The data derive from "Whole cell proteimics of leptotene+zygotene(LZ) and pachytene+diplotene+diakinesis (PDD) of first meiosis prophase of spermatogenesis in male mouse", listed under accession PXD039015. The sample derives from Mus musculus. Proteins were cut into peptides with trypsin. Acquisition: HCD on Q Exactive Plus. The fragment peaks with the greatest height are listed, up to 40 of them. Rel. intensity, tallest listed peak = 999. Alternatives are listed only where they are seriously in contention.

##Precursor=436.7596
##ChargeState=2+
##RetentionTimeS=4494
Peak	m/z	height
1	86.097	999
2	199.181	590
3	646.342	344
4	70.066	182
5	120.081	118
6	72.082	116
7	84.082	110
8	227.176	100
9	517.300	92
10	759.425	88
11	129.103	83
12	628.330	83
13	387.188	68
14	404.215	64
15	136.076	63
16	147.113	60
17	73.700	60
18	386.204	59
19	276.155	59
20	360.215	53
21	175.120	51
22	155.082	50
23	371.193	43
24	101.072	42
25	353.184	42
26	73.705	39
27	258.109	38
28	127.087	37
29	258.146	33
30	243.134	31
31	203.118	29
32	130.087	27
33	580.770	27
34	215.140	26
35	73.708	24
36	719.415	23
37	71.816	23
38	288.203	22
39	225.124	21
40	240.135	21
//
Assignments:
- 84.082: immonium K-NH3
- 86.097: immonium L/I
- 101.072: immonium Q
- 129.103: y1-H2O
- 130.087: y1-NH3
- 147.113: y1
- 199.181: a2
- 215.140: int IE-CO
- 225.124: int IE-H2O
- 227.176: b2
- 243.134: int IE
- 258.109: int QE
- 258.146: y2-H2O
- 276.155: y2
- 353.184: int EIQ-H2O
- 371.193: int EIQ
- 386.204: y3-H2O
- 387.188: y3-NH3
- 404.215: y3
- 517.300: y4
- 628.330: y5-H2O
- 646.342: y5
- 759.425: y6
Interpretation: LIEIQEK - very high
Chemical formula: C39H69N9O13 | Share of listed intensity explained: 77% | Bonds covered: 6 of 6 | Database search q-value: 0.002